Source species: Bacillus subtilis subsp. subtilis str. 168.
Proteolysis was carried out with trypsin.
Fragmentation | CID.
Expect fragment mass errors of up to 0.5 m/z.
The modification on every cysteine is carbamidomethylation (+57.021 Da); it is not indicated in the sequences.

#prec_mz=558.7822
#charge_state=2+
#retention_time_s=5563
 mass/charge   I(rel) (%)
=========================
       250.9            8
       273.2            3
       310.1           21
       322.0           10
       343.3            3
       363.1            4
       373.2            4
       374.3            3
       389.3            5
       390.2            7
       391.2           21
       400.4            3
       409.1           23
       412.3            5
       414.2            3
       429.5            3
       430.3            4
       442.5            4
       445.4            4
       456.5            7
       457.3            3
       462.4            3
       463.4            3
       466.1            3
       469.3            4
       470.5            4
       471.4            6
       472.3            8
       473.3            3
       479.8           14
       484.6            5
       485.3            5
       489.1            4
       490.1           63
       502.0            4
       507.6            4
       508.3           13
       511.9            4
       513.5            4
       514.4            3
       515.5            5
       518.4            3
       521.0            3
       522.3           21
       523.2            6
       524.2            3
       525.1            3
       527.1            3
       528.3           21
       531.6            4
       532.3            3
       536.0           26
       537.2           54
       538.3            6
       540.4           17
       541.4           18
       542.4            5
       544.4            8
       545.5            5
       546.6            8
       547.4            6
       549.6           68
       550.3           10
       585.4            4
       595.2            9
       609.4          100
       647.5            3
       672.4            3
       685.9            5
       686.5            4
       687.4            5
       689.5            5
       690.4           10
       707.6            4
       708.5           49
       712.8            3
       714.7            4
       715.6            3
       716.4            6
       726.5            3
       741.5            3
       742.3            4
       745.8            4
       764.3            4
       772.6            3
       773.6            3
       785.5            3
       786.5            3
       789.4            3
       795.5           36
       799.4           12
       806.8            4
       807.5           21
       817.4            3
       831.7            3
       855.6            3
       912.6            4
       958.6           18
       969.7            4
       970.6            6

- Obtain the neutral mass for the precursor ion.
  In daltons, 1115.550, from (m/z − 1.00728) × 2.

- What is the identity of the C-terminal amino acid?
  Residue: lysine (K).

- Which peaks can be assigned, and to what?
  - 310.1: y2
- 322.0: b2
- 391.2: b3-H2O or y3-H2O
- 409.1: b3 or y3
- 479.8: y8 2+
- 490.1: b4-H2O
- 508.3: b4
- 522.3: y4
- 523.2: y4 isotope
- 549.6: precursor-H2O 2+
- 595.2: b5
- 609.4: y5
- 690.4: b6-H2O or y6-H2O
- 708.5: y6
- 789.4: b7-H2O
- 795.5: y7
- 807.5: b7
- 958.6: y8
- 970.6: b8

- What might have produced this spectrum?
  [Carbamyl]-DYSVSLVYK
Assignment confidence: 85%
Could also be: none of these - 15%

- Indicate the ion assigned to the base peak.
  The peak at m/z 609.4 comes from y5, that is, the last 5 residues (SLVYK), charge 1+.